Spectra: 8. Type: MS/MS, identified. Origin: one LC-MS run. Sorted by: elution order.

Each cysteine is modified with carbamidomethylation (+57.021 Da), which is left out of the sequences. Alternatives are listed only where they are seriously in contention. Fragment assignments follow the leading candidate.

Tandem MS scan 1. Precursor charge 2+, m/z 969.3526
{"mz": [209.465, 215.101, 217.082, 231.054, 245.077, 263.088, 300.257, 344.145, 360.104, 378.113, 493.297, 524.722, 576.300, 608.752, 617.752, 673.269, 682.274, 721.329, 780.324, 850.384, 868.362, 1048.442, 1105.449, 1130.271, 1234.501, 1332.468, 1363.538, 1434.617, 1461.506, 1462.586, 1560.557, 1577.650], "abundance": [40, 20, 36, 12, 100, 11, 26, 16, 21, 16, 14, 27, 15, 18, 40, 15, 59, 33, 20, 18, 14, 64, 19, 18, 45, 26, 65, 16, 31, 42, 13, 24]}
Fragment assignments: 263.088 [y2+ +ED], 378.113 [y3+ +D], 721.329 [b9+], 850.384 [b10+ +E], 1332.468 [b14+], 1461.506 [b15+ +E], 245.077 [y2-H2O+], 360.104 [y3-H2O+], 1048.442 [b12-H3PO4+], 524.722 [b12-H3PO4++], 1105.449 [b13-H3PO4+], 1234.501 [b14-H3PO4+], 617.752 [b14-H3PO4++], 1363.538 [b15-H3PO4+], 682.274 [b15-H3PO4++], 1462.586 [b16-H3PO4+], 1577.650 [b17-H3PO4+], 215.101 [int. VD], 344.145 [int. EVD]
Rank 1: R(+6.02)GGGSGGGEES(+79.97)EGEEVDED
Estimated probability: 0.90
Error: +0.2 ppm; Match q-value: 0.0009; Species: Homo sapiens

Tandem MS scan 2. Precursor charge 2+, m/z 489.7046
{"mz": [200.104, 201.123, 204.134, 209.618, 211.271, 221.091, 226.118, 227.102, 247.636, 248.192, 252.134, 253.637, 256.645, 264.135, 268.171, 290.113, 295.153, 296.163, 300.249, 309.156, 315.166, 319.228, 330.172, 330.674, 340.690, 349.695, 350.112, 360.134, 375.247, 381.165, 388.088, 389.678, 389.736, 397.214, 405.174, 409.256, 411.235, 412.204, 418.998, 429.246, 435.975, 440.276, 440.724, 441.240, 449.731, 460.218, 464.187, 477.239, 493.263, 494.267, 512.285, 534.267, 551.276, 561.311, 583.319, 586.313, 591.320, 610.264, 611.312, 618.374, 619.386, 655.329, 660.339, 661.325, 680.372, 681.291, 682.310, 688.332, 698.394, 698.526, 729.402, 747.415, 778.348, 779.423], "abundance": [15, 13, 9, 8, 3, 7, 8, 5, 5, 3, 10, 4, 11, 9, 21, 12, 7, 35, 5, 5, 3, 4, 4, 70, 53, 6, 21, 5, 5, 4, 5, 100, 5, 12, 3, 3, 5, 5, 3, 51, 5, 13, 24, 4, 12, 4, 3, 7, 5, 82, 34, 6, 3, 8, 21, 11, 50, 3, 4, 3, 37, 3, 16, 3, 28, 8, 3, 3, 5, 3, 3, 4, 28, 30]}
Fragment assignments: 268.171 [y2+ +SR(+6.02)], 397.214 [y3+ +E], 494.267 [y4+ +P], 247.636 [y4++], 591.320 [y5+ +P], 296.163 [y5++], 221.091 [b2+ +GY], 388.088 [b3+ +S(+79.97)], 477.239 [y4-NH3+], 660.339 [y6-H3PO4+], 330.674 [y6-H3PO4++], 412.204 [y7-H3PO4++], 290.113 [b3-H3PO4+]
Rank 1: GYS(+79.97)PPESR(+6.02)
Estimated probability: 0.99
Error: -0.5 ppm; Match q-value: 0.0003; Species: Homo sapiens

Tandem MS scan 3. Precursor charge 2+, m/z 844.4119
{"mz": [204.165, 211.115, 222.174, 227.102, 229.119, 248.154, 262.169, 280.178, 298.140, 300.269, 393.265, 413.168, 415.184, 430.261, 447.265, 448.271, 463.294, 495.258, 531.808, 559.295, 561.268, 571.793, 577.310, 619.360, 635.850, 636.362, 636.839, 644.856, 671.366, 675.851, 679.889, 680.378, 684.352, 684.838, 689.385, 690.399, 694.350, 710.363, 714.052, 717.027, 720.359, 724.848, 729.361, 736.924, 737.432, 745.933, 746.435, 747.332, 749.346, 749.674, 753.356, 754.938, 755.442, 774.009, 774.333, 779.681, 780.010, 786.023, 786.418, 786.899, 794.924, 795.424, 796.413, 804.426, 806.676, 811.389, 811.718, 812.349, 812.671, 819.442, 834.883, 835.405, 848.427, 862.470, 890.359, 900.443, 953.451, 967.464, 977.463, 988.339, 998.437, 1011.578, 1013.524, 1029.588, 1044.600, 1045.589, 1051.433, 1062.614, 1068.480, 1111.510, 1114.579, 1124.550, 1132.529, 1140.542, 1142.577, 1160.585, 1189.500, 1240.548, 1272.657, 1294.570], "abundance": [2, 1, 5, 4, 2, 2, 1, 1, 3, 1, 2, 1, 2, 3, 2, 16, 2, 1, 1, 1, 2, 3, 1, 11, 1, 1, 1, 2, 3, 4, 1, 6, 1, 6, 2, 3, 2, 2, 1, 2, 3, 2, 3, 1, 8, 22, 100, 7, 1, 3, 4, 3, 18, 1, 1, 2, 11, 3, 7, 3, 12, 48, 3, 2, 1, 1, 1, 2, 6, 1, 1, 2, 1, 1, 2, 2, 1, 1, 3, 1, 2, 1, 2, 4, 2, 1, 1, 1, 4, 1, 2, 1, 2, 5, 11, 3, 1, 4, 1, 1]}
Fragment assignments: 222.174 [y2+ +AK(+4.03)], 448.271 [y4+ +PE], 577.310 [y5+ +E], 690.399 [y6+ +L], 819.442 [y7+ +E], 1029.588 [y9+ +PL], 998.437 [b7+], 1111.510 [b8+ +L], 1240.548 [b9+ +E], 204.165 [y2-H2O+], 430.261 [y4-H2O+], 559.295 [y5-H2O+], 1011.578 [y9-H2O+], 561.268 [b4-H3PO4+], 900.443 [b7-H3PO4+], 1013.524 [b8-H3PO4+], 1142.577 [b9-H3PO4+], 571.793 [b9-H3PO4++], 684.838 [b11-H3PO4++], 720.359 [b12-H3PO4++], 795.424 [precursor-H3PO4++], 835.405 [precursor-H2O++], 298.140 [int. PEA]
Rank 1: R(+6.02)S(+79.97)R(+6.02)S(+79.97)PLELEPEAK(+4.03)
Estimated probability: 0.99
Error: +0.5 ppm; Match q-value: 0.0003; Species: Homo sapiens

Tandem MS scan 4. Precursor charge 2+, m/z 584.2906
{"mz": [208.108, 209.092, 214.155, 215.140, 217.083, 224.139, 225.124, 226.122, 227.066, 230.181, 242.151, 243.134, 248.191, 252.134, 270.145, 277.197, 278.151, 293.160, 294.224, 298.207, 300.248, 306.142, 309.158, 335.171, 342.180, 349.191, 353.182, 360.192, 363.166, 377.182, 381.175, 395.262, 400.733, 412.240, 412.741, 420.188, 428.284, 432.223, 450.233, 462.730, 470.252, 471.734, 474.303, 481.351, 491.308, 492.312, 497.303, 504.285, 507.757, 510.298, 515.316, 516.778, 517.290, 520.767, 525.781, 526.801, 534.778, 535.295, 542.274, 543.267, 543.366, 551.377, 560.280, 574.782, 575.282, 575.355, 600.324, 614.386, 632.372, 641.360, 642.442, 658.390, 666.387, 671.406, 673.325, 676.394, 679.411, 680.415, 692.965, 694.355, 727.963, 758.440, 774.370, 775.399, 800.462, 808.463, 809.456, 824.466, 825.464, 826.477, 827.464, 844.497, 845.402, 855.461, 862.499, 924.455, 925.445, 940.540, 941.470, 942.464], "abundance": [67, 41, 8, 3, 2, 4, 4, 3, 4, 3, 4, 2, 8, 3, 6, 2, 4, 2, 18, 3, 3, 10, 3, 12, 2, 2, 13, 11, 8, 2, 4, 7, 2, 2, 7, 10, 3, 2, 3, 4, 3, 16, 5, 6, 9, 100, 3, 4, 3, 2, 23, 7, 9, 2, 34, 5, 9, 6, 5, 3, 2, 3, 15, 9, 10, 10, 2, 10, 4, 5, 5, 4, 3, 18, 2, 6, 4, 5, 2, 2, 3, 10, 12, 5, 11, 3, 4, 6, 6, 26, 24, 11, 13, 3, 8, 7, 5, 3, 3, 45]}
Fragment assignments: 298.207 [y2+ +FK(+4.03)], 395.262 [y3+ +P], 492.312 [y4+ +P], 673.325 [y5+ +T(+79.97)], 774.370 [y6+ +T], 845.402 [y7+ +A], 942.464 [y8+ +P], 471.734 [y8++], 226.122 [b2+ +QP], 474.303 [y4-H2O+], 575.355 [y5-H3PO4+], 676.394 [y6-H3PO4+], 844.497 [y8-H3PO4+], 924.455 [y8-H2O+], 925.445 [y8-NH3+], 462.730 [y8-H2O++], 208.108 [b2-H2O+], 209.092 [b2-NH3+], 306.142 [b3-NH3+], 377.182 [b4-NH3+], 535.295 [precursor-H3PO4++], 575.282 [precursor-H2O++], 252.134 [int. PAT-H2O], 270.145 [int. PAT], 342.180 [int. PPF]
Rank 1: QPPATT(+79.97)PPFK(+4.03)
Estimated probability: 0.98
Error: -0.7 ppm; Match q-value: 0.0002; Species: Homo sapiens

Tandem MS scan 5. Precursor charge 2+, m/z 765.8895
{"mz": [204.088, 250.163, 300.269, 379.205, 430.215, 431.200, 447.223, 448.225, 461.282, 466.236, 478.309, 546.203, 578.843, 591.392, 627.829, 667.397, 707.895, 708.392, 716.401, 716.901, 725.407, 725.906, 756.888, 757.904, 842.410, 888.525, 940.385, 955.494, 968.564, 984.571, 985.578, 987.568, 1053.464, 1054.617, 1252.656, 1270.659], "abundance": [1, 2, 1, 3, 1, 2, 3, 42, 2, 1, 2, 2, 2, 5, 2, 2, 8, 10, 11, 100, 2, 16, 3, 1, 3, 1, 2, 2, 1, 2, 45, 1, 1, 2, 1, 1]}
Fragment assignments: 478.309 [y4+], 591.392 [y5+ +L], 888.525 [y8+ +PAE], 985.578 [y9+ +P], 250.163 [b2+ +R(+6.02)S], 379.205 [b3+ +E], 546.203 [b4+ +S(+79.97)], 940.385 [b8+], 1053.464 [b9+ +L], 461.282 [y4-NH3+], 968.564 [y9-NH3+], 1054.617 [y10-H3PO4+], 1270.659 [y12-H3PO4+], 448.225 [b4-H3PO4+], 842.410 [b8-H3PO4+], 955.494 [b9-H3PO4+], 1252.656 [b12-H3PO4+], 716.901 [precursor-H3PO4++], 756.888 [precursor-H2O++]
Rank 1: R(+6.02)SES(+79.97)PPAELPSLR(+6.02)
Estimated probability: 0.99
Error: +0.2 ppm; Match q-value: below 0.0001; Species: Homo sapiens

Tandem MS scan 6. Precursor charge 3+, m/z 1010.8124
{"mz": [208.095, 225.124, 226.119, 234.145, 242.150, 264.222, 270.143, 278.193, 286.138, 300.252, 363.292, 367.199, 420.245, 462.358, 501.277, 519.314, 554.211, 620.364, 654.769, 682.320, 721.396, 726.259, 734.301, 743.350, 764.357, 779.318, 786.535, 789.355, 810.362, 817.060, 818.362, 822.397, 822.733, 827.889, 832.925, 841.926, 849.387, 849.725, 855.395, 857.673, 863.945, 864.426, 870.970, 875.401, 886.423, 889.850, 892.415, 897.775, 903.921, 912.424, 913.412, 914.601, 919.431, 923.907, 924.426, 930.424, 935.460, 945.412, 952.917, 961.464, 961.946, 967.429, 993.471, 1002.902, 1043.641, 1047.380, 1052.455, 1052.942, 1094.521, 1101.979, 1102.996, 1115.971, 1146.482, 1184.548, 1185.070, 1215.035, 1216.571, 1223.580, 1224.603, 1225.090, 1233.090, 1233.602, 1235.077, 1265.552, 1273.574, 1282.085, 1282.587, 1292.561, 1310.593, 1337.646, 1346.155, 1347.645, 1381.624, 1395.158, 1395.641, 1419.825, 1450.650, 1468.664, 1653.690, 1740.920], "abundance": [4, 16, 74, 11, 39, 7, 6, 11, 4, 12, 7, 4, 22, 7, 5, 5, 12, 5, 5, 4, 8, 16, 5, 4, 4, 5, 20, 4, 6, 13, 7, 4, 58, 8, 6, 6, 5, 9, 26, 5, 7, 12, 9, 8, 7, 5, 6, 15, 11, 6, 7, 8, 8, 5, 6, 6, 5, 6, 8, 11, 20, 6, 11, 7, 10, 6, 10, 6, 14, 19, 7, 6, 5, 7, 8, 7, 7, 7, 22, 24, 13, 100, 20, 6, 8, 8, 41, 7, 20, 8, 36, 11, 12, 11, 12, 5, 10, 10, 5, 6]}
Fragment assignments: 264.222 [y2+ +LK(+4.03)], 363.292 [y3+ +V], 462.358 [y4+ +V], 786.535 [y7+ +PQV], 914.601 [y8+ +Q], 1043.641 [y9+ +E], 1419.825 [y12+ +K(+4.03)ED], 1282.587 [y22++], 1395.158 [y24++ +PQ], 242.150 [b2+ +IQ], 1740.920 [y15-H3PO4+], 870.970 [y15-H3PO4++], 1185.070 [y21-H3PO4++], 1233.602 [y22-H3PO4++], 1273.574 [y22-H2O++], 1346.155 [y24-H3PO4++], 1450.650 [y25-NH3++], 225.124 [b2-NH3+], 945.412 [b17-H3PO4++], 554.211 [int. PPDED]
Rank 1: IQPQPPDEDGDHS(+79.97)DK(+4.03)EDEQPQVVVLK(+4.03)
Estimated probability: 0.90
Error: +1.6 ppm; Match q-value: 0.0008; Species: Homo sapiens

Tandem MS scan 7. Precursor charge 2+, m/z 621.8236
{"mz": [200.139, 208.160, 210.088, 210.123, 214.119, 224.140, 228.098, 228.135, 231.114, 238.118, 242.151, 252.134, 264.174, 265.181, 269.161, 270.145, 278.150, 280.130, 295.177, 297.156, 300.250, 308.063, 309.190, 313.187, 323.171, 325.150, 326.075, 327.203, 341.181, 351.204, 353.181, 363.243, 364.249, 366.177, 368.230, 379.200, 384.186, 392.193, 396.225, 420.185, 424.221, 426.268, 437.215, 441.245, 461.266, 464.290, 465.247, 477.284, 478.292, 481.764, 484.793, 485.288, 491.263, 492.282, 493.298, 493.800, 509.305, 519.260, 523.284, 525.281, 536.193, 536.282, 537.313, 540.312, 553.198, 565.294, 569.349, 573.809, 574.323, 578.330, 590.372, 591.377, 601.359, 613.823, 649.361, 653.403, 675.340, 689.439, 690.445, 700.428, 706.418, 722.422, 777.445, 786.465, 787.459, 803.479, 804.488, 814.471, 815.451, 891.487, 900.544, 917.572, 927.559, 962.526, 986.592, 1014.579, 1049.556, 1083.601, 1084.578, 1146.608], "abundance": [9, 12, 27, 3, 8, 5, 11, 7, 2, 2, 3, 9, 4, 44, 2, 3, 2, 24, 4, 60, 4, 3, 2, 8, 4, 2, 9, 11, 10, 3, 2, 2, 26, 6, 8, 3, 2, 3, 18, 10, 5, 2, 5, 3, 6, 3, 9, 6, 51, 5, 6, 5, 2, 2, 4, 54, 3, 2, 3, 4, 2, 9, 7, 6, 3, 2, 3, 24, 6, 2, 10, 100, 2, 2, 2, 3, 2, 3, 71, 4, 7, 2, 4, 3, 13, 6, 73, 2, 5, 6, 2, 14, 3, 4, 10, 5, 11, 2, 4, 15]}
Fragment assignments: 208.160 [y2+ +GK(+4.03)], 265.181 [y3+ +G], 364.249 [y4+ +V], 478.292 [y5+ +N], 591.377 [y6+ +L], 690.445 [y7+ +V], 804.488 [y8+ +N], 917.572 [y9+ +L], 1084.578 [y10+ +S(+79.97)], 326.075 [b3+ +ASS(+79.97)], 553.198 [b5+ +LN], 461.266 [y5-NH3+], 787.459 [y8-NH3+], 900.544 [y9-NH3+], 986.592 [y10-H3PO4+], 493.800 [y10-H3PO4++], 537.313 [y11-H3PO4++], 228.098 [b3-H3PO4+], 308.063 [b3-H2O+], 341.181 [b4-H3PO4+], 200.139 [int. LN-CO], 214.119 [int. NV], 228.135 [int. LN], 327.203 [int. LNV], 441.245 [int. NVLN]
Rank 1: ASS(+79.97)LNVLNVGGK(+4.03)
Estimated probability: 0.95
Error: +0.6 ppm; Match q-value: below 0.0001

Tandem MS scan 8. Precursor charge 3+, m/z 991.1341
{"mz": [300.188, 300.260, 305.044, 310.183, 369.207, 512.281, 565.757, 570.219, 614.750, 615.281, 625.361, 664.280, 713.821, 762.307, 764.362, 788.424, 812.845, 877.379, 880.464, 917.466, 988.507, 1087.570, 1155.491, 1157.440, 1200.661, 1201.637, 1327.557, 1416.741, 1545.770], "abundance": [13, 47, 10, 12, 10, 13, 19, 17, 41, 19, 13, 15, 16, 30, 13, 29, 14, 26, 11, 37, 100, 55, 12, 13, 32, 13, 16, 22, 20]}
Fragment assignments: 310.183 [y2+ +ER(+6.02)], 512.281 [y4+ +TT], 625.361 [y5+ +I], 788.424 [y6+ +Y], 917.466 [y7+ +E], 988.507 [y8+ +A], 1087.570 [y9+ +V], 1200.661 [y10+ +L], 1416.741 [y12+ +SE], 1545.770 [y13+ +E], 300.188 [b2+ +R(+6.02)H], 1157.440 [b9+], 614.750 [b10++ +A], 1327.557 [b11+ +V], 664.280 [b11++], 713.821 [b12++ +V], 369.207 [b3-H3PO4+], 762.307 [b6-H3PO4+], 570.219 [b9-H2O++], 565.757 [b10-H3PO4++], 615.281 [b11-H3PO4++], 812.845 [b14-H2O++], 877.379 [b15-H2O++]
Rank 1: R(+6.02)HS(+79.97)PES(+79.97)PSIAVVESELVAEYITTER(+6.02)
Estimated probability: 0.95
Error: -0.4 ppm; Species: Homo sapiens

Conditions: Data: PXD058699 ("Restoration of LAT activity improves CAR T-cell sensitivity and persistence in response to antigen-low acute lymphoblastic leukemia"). The sample material stems from Homo sapiens. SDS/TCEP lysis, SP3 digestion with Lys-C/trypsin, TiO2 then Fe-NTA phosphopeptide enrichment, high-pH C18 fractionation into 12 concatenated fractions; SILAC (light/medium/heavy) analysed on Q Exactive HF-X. Recorded for this sample: strain: Jurkat (CD22BBz CAR clone) co-incubated with NALM6; material: cells; time: 15 min co-incubation; extract: phosphopeptides (TiO2 and Fe-NTA enrichment); fraction: high pH fraction 5. The enzyme used for digestion was trypsin. Data were collected with HCD fragmentation on Q Exactive HF-X.